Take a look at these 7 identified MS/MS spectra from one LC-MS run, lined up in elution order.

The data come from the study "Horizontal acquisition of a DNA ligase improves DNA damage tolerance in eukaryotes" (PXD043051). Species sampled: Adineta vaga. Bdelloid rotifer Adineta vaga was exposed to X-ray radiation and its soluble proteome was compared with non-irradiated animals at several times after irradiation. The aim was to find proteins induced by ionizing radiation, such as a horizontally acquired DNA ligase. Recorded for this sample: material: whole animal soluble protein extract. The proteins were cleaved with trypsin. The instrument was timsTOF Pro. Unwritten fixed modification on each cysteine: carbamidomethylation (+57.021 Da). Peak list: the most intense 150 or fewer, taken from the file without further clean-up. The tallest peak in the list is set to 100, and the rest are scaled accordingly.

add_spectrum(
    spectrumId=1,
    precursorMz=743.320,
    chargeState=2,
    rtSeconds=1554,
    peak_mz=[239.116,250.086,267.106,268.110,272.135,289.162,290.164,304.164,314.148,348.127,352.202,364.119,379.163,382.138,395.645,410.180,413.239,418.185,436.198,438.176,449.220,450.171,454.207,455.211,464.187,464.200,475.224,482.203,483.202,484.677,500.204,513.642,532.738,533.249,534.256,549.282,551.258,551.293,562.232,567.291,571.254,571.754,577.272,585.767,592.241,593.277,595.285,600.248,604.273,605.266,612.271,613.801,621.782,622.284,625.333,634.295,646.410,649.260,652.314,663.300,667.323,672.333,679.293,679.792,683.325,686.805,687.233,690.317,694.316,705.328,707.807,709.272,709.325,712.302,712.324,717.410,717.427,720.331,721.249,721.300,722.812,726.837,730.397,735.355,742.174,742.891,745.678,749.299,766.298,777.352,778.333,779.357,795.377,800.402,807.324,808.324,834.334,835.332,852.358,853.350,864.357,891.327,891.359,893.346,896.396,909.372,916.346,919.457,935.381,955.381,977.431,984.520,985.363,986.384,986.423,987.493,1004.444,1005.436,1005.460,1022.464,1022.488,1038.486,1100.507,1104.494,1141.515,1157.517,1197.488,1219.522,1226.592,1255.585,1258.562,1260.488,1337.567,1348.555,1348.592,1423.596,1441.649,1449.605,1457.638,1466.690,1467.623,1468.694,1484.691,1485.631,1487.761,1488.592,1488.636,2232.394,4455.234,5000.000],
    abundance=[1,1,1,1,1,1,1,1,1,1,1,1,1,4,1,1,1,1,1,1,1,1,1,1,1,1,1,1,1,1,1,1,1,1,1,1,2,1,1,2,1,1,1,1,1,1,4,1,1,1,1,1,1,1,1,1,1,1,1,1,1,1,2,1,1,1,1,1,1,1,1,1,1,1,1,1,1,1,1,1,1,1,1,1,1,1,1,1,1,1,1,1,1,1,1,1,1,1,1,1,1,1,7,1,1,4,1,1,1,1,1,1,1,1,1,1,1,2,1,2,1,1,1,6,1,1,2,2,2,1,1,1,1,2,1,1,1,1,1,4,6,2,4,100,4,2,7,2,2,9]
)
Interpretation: HEDPTEGWTEER (confidence 90%)
Mods: none
Fragment matches:
239.12: a2
267.11: b2
304.16: y2
364.12: b3-H2O
382.14: b3
562.23: b5-H2O
709.27: b6
720.33: y5
766.30: b7
777.35: y6
1104.49: y9
1219.52: y10
1348.56: y11
1485.63: prec

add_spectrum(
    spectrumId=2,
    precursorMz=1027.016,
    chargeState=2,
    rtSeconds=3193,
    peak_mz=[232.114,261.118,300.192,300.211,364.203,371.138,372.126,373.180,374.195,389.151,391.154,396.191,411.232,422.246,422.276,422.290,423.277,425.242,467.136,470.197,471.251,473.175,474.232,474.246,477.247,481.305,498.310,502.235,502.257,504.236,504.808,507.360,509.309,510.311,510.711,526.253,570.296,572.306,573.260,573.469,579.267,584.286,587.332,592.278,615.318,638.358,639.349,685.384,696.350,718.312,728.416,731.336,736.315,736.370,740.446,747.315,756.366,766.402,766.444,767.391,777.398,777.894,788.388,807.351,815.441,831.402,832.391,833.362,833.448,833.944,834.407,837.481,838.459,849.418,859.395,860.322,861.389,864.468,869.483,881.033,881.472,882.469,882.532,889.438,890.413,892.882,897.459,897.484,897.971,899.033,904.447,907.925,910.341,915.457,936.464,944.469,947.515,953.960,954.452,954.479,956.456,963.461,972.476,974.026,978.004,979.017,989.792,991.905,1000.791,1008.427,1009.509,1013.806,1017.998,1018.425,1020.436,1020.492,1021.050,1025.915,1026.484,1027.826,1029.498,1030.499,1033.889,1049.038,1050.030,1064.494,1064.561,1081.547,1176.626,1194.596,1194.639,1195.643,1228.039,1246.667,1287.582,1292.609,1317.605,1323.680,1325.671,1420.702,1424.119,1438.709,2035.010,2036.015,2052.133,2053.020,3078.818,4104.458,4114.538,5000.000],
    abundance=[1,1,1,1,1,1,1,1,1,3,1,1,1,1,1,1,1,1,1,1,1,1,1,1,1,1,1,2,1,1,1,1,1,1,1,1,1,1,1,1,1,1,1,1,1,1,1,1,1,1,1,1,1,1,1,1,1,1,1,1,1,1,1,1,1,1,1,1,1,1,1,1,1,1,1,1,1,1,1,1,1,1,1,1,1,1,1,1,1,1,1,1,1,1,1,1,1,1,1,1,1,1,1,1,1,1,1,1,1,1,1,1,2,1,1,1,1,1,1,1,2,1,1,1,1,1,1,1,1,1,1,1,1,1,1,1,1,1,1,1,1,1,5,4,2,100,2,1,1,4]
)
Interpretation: CVELIDEIAEDKESFKK (confidence 90%)
Mods: only the fixed ones
Fragment matches:
232.11: a2
371.14: b3-H2O
389.15: b3
422.28: y3
502.24: b4
509.31: y4
615.32: b5
638.36: y5
766.44: y6
767.39: y13-H2O++
859.40: b7
881.47: y7
897.46: y15++
944.47: a8
953.96: b16++
954.45: b8-H2O
972.48: b8
1018.00: prec-H2O++
1081.55: y9
1176.63: y10-H2O
1194.64: y10
1195.64: y10 isotope
1287.58: b11
1323.68: y11
1420.70: y12-H2O
1438.71: y12
2053.02: prec

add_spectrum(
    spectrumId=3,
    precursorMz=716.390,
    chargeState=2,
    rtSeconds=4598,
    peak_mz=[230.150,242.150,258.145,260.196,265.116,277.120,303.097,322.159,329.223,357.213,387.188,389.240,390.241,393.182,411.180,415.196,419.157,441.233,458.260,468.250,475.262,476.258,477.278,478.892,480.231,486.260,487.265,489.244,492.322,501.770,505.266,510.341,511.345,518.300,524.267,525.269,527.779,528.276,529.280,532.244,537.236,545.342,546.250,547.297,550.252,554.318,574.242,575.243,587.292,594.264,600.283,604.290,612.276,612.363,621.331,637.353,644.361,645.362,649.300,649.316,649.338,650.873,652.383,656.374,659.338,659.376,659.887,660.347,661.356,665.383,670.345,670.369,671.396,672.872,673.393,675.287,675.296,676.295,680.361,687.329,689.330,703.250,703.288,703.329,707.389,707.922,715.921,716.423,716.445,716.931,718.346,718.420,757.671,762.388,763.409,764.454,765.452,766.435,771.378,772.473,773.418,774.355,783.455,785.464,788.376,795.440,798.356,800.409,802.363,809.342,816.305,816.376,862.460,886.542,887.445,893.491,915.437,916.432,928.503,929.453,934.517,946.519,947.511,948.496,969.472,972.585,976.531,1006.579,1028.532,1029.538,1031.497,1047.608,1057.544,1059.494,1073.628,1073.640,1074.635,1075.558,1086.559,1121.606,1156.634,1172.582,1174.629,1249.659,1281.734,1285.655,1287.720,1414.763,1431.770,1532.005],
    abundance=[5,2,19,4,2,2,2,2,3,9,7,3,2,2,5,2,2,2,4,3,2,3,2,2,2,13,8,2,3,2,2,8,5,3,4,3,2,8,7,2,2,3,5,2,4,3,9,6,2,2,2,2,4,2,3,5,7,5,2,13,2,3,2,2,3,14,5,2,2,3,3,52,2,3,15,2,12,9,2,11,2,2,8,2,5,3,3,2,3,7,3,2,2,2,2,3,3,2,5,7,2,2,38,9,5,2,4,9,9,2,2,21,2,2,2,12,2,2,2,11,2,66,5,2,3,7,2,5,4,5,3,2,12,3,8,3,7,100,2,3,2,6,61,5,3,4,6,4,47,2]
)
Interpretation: SGLVEYICHILK (confidence 99%)
Mods: only the fixed ones
Fragment matches:
230.15: a3
258.15: b3
260.20: y2
357.21: b4
411.18: internal-ICH
458.26: a5
468.25: b5-H2O
486.26: b5
487.27: b5 isotope
505.27: internal-LVEY
510.34: y4
511.35: y4 isotope
524.27: internal-ICHI
574.24: internal-YICH
575.24: internal-YICH isotope
644.36: y10++
649.32: b6
670.37: y5
672.87: y11++
707.39: prec-H2O++
766.44: y6-NH3
783.46: y6
946.52: y7
1031.50: a9
1057.54: y8-H2O
1059.49: b9
1075.56: y8
1172.58: b10
1174.63: y9
1285.66: b11
1287.72: y10
1431.77: prec

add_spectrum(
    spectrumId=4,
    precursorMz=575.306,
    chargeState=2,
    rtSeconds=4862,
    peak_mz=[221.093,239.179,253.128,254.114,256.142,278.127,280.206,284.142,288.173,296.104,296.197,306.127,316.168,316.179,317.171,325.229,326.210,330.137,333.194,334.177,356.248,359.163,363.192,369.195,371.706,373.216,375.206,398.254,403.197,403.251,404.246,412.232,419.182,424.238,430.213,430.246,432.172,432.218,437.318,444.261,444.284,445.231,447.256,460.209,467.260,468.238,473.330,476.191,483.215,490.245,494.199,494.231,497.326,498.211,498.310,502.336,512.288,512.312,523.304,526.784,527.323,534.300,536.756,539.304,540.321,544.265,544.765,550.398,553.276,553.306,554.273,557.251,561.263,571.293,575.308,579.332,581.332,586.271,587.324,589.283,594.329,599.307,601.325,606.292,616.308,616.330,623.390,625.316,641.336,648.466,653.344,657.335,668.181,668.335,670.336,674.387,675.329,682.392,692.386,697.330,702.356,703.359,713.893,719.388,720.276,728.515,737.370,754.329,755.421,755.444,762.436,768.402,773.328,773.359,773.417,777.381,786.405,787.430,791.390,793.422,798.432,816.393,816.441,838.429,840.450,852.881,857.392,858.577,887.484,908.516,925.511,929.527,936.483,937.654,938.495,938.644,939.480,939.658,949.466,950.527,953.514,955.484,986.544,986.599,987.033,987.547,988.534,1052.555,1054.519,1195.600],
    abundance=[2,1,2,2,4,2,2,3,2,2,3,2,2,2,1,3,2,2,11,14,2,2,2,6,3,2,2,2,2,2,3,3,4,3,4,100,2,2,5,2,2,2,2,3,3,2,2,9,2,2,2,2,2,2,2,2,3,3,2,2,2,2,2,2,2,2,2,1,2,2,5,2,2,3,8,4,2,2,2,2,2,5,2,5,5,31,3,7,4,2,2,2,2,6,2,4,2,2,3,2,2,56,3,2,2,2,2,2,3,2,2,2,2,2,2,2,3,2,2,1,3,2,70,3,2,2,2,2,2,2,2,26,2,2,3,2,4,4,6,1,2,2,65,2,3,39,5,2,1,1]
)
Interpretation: YGLLSWPWK (confidence 99%)
Mods: none
Fragment matches:
221.09: b2
284.14: internal-WP
316.17: b3-H2O
333.19: y2
334.18: b3
412.23: y3-H2O
430.25: y3
447.26: b4
534.30: b5
557.25: internal-SWPW
575.31: prec++
616.33: y4
702.36: b6-H2O
703.36: y5
798.43: y6-H2O
816.44: y6
929.53: y7
986.54: y8
987.55: y8 isotope

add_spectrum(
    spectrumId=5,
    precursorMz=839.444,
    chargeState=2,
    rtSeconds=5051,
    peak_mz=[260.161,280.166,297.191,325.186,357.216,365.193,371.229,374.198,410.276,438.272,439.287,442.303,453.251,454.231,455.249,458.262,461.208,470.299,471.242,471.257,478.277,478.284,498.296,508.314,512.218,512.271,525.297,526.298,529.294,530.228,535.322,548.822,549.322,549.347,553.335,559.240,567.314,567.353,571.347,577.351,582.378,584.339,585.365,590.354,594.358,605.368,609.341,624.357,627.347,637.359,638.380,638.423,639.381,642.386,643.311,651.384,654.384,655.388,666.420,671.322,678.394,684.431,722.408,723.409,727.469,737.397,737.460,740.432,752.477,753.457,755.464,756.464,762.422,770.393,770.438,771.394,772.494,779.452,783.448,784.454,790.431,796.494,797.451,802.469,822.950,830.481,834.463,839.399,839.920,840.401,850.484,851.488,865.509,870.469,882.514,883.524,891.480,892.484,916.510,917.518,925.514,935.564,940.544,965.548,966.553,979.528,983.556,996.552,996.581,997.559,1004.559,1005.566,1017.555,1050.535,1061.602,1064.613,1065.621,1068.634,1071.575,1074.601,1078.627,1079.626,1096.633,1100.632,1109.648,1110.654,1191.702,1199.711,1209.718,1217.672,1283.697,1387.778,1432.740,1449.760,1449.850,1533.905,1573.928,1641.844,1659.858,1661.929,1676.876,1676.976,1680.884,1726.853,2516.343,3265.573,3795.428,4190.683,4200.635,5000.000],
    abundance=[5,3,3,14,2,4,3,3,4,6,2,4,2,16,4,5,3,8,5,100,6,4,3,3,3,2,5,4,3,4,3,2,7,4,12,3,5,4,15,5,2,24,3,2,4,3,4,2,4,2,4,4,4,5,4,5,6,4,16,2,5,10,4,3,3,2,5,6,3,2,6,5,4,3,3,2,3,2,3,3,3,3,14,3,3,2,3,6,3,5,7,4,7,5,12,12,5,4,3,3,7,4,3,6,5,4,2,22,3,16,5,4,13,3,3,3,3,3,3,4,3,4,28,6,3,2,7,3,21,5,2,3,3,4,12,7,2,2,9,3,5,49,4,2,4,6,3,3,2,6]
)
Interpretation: DLMTSLTNNVELVTK (confidence 90%)
Mods: none
Fragment matches:
442.30: y4-H2O
461.21: b4
530.23: b5-H2O
571.35: y5-H2O
609.34: y11++
643.31: b6-H2O
784.45: y7-H2O
802.47: y7
916.51: y8
917.52: y8 isotope
1017.56: y9
1217.67: y11
1432.74: y13-NH3
1449.76: y13

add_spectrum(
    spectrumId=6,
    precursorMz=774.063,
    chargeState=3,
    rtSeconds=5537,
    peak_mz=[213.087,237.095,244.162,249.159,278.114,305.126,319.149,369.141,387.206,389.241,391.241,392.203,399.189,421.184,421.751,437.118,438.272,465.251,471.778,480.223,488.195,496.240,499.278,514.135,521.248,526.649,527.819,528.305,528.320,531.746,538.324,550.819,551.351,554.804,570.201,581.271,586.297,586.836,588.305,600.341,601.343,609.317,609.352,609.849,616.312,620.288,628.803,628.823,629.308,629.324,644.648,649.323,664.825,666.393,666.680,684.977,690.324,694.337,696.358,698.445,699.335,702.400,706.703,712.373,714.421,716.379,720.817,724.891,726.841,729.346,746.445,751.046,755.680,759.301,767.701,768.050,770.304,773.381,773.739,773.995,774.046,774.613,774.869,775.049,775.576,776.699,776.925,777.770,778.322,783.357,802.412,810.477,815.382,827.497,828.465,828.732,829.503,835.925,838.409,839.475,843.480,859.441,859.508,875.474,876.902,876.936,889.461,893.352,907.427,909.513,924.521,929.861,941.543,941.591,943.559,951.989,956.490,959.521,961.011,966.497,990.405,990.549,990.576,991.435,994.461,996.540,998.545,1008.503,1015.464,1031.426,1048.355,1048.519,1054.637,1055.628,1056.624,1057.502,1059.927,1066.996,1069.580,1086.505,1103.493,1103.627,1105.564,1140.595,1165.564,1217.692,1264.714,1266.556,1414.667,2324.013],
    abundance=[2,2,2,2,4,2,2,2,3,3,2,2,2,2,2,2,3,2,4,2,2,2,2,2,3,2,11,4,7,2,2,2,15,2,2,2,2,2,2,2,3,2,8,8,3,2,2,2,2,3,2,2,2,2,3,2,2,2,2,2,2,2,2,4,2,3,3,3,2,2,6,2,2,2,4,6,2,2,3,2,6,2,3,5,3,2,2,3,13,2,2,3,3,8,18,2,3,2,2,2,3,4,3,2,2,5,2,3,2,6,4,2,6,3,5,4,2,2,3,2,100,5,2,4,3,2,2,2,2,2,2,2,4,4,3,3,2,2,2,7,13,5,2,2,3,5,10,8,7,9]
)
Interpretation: VQYPLNLILYIPDGCGTNNR (confidence 90%)
Mods: only the fixed ones
Fragment matches:
438.27: internal-PLNL
601.34: b5
690.32: y12++
768.05: prec-H2O+++
778.32: y7
828.47: b7
893.35: y8
924.52: b8-NH3
941.54: b8
956.49: y17-H2O++
990.41: y9
1054.64: b9
1103.49: y10
1217.69: b10
1266.56: y11

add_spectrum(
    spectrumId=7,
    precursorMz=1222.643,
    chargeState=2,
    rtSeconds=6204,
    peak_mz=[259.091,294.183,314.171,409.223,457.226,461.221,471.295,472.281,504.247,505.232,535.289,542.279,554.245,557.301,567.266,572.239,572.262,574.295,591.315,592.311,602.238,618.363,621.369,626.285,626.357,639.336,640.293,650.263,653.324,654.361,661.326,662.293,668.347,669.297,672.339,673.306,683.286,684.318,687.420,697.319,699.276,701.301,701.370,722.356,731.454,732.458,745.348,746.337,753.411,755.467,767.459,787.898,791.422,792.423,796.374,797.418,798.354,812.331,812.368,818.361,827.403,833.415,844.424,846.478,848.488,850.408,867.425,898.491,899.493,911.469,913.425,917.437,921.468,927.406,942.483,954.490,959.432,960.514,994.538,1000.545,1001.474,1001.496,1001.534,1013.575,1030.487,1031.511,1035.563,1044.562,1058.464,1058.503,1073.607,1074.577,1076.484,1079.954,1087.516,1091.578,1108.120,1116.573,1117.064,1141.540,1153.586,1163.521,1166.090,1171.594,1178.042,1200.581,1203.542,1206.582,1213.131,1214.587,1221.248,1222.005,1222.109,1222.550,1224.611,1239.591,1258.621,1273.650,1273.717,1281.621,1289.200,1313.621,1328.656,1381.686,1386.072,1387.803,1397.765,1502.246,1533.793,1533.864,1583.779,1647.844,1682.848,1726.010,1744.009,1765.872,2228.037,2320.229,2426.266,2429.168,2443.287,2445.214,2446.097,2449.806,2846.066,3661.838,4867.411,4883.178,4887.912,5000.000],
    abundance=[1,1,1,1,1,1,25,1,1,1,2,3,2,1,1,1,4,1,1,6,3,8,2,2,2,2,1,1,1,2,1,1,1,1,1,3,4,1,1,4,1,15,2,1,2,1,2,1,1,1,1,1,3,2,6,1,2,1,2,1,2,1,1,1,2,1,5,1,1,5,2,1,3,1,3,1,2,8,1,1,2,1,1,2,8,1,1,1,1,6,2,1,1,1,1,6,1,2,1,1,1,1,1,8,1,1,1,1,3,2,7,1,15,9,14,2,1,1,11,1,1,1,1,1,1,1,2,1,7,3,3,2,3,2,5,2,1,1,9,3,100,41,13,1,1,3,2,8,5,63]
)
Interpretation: LVDEDEPLFISLINDLFPNIK (confidence 90%)
Mods: none
Fragment matches:
457.23: b4
471.30: y4
554.25: b5-H2O
572.26: b5
618.36: y5
673.31: a6
683.29: b6-H2O
701.30: b6
731.45: y6
732.46: y6 isotope
798.35: b7
846.48: y7
960.51: y8
994.54: y17++
1058.50: b9
1073.61: y9
1116.57: y19++
1153.59: b10-H2O
1171.59: b10
1258.62: b11
1273.72: y11
1533.86: y13
1726.01: y15-H2O
1744.01: y15